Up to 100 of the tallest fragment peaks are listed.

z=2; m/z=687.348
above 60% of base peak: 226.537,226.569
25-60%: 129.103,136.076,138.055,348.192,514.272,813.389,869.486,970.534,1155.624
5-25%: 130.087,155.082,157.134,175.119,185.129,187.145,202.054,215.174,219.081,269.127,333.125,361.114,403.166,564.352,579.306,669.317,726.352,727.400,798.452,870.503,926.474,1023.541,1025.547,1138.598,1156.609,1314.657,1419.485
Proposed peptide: AM(ox)NATAAYIYIR - very strong, 99%
Modifications: oxidation on M2 | Explained intensity: 36% | Cleavages seen: 8 of 11 | Observed mass: 1372.681 Da | Order not fixed by the main ion series: A1-M2, I9-I11
Identified fragments: immonium Y = 136.076 | b2-CH4SO = 155.082 | y1 = 175.119 | b2 = 219.081 | b3-CH4SO = 269.127 | b3 = 333.125 | AYI internal = 348.192 | y4 = 564.352 | y5 = 727.400 | y6 = 798.452 | y7 = 869.486 | y8 = 970.534 | y10-NH3 = 1138.598 | y10 = 1155.624

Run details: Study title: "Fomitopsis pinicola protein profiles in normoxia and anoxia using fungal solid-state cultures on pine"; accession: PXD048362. Origin (species): Fomitopsis pinicola. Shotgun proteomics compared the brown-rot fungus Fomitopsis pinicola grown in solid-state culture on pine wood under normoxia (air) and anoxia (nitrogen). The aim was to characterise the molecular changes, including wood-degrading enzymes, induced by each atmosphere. Proteolysis: trypsin. Run on Orbitrap Exploris 480.